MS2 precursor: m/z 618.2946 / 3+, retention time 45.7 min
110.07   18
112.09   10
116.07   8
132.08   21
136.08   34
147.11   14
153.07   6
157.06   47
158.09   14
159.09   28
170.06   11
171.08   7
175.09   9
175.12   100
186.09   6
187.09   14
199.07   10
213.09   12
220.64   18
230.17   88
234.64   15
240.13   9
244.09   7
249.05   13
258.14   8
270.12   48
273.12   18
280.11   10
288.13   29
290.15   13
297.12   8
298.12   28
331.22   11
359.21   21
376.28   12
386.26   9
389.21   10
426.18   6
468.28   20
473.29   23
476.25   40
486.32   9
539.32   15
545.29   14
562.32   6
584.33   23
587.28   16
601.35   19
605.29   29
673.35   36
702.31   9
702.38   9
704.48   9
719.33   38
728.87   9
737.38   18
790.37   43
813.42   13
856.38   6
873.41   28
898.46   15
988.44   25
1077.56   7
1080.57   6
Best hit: EWQK[TMT6plex]DM[Oxidation]ANESVDR 99%
Mods: a TMT 6/10/11-plex tag on K4 and oxidation on M6
Elemental formula: C74[13C]4H122N21[15N]O28S
Error: -0.2 ppm
Share of listed intensity explained: 49%
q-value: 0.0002
Taxon: Drosophila melanogaster
Order not fixed by the main ion series: E1-M6
Fragment annotation:
| m/z | ion |
|---|---|
| 175.12 | y1 |
| 290.15 | y2 |
| 389.21 | y3 |
| 476.25 | y4 |
| 605.29 | y5 |
| 719.33 | y6 |
| 790.37 | y7 |
| 158.09 | y1-NH3 |
| 273.12 | y2-NH3 |
| 587.28 | y5-H2O |
| 702.31 | y6-NH3 |
| 873.41 | y8-CH4SO |
| 988.44 | y9-CH4SO |
| 298.12 | b2-H2O |
| 426.18 | b3-H2O |
| 898.46 | b5-H2O |
| 288.13 | a2 |
| 601.35 | internal QK[TMT6plex]D |
| 112.09 | Imm-R-NH3 |
| 159.09 | Imm-W |
| 230.17 | intact tag |

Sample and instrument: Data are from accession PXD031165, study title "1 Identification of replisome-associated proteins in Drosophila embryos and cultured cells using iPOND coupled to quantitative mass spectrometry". Material from Drosophila melanogaster was analysed. The peptides result from digestion with trypsin. These are HCD spectra.